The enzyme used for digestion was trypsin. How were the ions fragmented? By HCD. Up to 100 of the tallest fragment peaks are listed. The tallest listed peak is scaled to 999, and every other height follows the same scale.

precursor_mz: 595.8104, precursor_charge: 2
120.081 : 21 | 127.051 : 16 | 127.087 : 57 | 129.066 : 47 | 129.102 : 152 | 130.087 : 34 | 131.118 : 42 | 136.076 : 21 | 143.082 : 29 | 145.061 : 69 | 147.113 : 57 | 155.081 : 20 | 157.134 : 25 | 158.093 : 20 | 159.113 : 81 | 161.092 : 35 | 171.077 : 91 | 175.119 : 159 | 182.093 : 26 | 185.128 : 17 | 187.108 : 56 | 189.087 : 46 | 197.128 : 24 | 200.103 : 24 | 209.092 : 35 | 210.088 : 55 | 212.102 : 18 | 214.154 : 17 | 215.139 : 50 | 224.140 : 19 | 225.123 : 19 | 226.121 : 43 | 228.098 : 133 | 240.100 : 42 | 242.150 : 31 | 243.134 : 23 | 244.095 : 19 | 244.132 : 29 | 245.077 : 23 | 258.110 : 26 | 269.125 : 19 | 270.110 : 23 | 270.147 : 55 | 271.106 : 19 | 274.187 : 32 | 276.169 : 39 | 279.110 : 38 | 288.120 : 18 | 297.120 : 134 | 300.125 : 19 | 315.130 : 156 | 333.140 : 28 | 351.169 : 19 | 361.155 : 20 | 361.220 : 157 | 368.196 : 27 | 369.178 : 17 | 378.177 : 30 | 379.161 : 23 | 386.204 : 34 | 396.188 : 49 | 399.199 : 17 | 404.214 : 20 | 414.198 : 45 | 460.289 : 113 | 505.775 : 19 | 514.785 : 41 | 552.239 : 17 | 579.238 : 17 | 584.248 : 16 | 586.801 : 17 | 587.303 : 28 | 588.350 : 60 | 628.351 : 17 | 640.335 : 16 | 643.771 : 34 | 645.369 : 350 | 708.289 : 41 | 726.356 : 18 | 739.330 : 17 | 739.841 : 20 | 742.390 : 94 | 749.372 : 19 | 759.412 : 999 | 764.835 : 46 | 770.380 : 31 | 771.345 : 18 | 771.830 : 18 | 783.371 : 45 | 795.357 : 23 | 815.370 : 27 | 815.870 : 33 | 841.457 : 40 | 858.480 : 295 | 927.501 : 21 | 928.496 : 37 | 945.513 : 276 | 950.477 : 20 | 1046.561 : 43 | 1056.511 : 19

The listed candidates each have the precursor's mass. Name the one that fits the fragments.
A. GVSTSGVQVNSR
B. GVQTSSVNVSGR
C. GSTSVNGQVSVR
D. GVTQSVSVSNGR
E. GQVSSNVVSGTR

GSTSVNGQVSVR, choice C. Matched b and y ion counts: 3 for A, 2 for B, 12 for C, 2 for D and 2 for E.

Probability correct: 99%
Fragment matches: 127.051 = b2-18, 145.061 = b2, 158.093 = y1-17, 159.113 = SV-28 internal, 161.092 = ST-28 internal, 171.077 = ST-18 internal, 175.119 = y1, 187.108 = SV internal, 189.087 = ST internal, 228.098 = b3-18, 274.187 = y2, 315.130 = b4-18, 333.140 = b4, 361.220 = y3, 399.199 = VNGQ internal, 414.198 = b5-18, 460.289 = y4, 586.801 = precursor-18(2+), 587.303 = precursor-17(2+), 588.350 = y5, 645.369 = y6, 742.390 = y7-17, 759.412 = y7, 841.457 = y8-17, 858.480 = y8, 927.501 = y9-18, 945.513 = y9, 1046.561 = y10